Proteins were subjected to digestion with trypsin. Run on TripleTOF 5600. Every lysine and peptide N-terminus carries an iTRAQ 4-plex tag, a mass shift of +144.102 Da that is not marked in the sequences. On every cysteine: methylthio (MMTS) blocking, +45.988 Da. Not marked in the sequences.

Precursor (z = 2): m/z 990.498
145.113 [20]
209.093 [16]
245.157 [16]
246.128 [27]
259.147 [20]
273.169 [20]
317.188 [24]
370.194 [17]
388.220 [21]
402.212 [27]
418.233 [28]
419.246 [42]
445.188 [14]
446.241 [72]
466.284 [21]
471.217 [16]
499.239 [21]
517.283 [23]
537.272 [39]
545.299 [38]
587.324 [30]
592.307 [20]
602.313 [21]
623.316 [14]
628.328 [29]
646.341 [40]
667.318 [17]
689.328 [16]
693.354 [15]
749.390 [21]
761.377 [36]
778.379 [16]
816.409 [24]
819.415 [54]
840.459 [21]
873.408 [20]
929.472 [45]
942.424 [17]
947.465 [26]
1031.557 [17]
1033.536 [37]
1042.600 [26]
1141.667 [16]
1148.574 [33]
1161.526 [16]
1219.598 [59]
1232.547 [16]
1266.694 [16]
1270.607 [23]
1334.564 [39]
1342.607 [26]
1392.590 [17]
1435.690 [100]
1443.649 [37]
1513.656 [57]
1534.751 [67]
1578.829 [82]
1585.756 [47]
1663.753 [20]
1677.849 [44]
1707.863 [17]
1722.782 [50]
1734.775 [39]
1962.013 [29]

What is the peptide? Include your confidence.
TAEVTDADVDATIDIMR [strong]

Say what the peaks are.
419.246	y3 +IMR
1033.536	y9
1148.574	y10 +D
1219.598	y11 +A
1435.690	y13 +TD
1534.751	y14 +V
1663.753	y15 +E
446.241	b3 +TAE
545.299	b4 +V
646.341	b5 +T
761.377	b6 +D
1161.526	b10
402.212	y3-NH3

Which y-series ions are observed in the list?
y3, y9, y10, y11, y13, y14 and y15.

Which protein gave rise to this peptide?
Trigger factor (tig, A0A179B7A1), residues 135 to 151.

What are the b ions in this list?
b3, b4, b5, b6 and b10.

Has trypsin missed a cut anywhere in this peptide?
No, none.